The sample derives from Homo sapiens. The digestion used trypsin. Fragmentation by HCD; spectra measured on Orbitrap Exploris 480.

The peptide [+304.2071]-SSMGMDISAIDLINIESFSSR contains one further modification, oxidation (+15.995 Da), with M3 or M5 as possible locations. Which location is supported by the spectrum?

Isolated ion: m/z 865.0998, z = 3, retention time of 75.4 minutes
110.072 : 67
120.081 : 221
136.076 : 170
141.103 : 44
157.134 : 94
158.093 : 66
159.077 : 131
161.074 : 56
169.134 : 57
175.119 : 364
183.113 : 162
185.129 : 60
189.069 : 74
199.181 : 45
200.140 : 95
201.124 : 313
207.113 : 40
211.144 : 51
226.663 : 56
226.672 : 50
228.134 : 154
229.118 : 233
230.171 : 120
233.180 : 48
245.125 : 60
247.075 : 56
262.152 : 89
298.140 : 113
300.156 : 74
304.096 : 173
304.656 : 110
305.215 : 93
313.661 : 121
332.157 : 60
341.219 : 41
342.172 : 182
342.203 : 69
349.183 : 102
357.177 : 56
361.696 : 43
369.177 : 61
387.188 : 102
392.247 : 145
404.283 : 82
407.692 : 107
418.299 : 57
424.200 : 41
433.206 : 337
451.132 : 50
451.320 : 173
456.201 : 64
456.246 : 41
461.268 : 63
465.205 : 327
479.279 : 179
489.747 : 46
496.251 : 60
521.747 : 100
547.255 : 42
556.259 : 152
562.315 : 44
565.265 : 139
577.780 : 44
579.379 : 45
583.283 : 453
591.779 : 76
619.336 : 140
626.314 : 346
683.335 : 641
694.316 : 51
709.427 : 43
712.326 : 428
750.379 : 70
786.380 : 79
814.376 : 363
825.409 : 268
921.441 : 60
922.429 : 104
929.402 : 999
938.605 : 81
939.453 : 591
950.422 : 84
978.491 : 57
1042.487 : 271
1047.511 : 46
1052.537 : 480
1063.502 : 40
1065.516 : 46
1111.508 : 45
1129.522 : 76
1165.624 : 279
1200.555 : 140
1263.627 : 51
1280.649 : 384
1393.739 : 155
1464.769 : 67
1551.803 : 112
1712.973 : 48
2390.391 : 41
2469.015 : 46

[+304.2071]-SSM[+15.9949]GMDISAIDLINIESFSSR, modified at M3. A modification at M3 accounts for b3 at 626.314 and b4 at 683.335, whereas one at M5 does not.

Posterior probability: 0.99
Fragment annotation: 120.081 imm(F) | 157.134 int. AI-CO | 158.093 y1-NH3 | 159.077 int. SA | 161.074 int. GM-CO | 175.119 y1 | 183.113 int. IS-H2O | 185.129 int. AI | 189.069 int. GM | 200.140 int. IN-CO | 201.124 int. IS | 228.134 int. IN | 229.118 int. DI | 245.125 y2-NH3 | 247.075 int. MD | 262.152 y2 | 300.156 int. AID | 304.096 int. GMD | 305.215 whole tag | 332.157 y3-NH3 | 341.219 int. LIN | 342.203 int. IDL | 349.183 y3 | 357.177 int. NIE | 387.188 int. DISA | 392.247 b1 | 451.132 int. M[+15.9949]GMD | 456.246 int. DLIN | 461.268 b2-H2O | 479.279 b2 | 496.251 y4 | 562.315 b3-CH4SO | 583.283 y5 | 619.336 b4-CH4SO | 626.314 b3 | 683.335 b4 | 694.316 y6-H2O | 712.326 y6 | 750.379 b5-CH4SO | 786.380 a5 | 814.376 b5 | 825.409 y7 | 921.441 y8-H2O | 922.429 y8-NH3 | 929.402 b6 | 939.453 y8 | 978.491 b7-CH4SO | 1042.487 b7 | 1052.537 y9 | 1065.516 b8-CH4SO | 1111.508 b8-H2O | 1129.522 b8 | 1165.624 y10 | 1200.555 b9 | 1263.627 y11-NH3 | 1280.649 y11 | 1393.739 y12 | 1464.769 y13 | 1551.803 y14